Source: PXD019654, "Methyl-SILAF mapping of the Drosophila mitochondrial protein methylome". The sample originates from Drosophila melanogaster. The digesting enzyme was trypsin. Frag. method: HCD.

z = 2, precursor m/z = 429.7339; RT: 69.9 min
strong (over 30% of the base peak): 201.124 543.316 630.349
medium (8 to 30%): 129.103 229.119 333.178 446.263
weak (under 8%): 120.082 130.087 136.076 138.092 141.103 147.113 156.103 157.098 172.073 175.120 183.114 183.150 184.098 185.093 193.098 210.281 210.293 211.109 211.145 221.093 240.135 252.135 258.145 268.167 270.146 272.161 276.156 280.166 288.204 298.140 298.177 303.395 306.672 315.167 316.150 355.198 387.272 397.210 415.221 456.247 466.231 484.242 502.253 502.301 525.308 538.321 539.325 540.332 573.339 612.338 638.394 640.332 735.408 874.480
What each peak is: {"y1": 147.11, "y2": 276.16, "y3": 333.18, "y4": 446.26, "y5": 543.32, "y5^2": 272.16, "y6": 630.35, "b2": 229.12, "b3": 316.15, "y1-H2O": 129.10, "y1-NH3": 130.09, "y2-H2O": 258.15, "y3-H2O": 315.17, "y5-H2O": 525.31, "y6-H2O": 612.34, "y6-H2O^2": 306.67, "b2-H2O": 211.11, "b3-H2O": 298.14, "a2": 201.12, "SP-CO internal": 157.10, "PL-CO internal": 183.15, "SP internal": 185.09, "PL internal": 211.15, "PLG internal": 268.17, "LSP-H2O internal": 280.17, "LSP internal": 298.18, "SPLG internal": 355.20, "PLGE internal": 397.21}
Ranking:
* DLSPLGEK 99%
PTMs: none
Elemental formula: C37H63N9O14
Calculated mass: 857.4494 Da
Precursor mass error: +4.4 ppm
Matched intensity: 78%
Backbone bonds with an ion: 6 of 7
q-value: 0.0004
Residues the ladder does not order: D1-L2